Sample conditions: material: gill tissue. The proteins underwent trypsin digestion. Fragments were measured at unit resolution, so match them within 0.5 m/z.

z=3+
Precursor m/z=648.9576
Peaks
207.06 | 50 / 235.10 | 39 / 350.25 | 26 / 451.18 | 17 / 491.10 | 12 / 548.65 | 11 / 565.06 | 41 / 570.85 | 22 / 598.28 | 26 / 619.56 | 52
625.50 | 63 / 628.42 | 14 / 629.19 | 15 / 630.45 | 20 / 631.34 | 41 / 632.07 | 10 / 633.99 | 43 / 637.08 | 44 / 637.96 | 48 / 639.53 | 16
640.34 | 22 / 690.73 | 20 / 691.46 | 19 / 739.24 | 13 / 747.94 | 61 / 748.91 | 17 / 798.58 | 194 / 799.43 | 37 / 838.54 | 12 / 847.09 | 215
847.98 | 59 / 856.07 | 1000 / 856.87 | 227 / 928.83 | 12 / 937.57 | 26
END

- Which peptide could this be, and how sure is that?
  AYDTNNAVDYQDEKGNK
Match confidence: 0.99
Competing matches: -

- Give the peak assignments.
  [(207.06, "a2"), (235.10, "b2"), (350.25, "b3"), (598.28, "y10^2"), (633.99, "y11^2"), (747.94, "y13^2"), (798.58, "y14^2"), (847.09, "y15-18^2"), (856.07, "y15^2"), (937.57, "y16^2")]

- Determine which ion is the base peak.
  The peak at m/z 856.07 belongs to y15^2, i.e. the last 15 residues (DTNNAVDYQDEKGNK), charge 2+.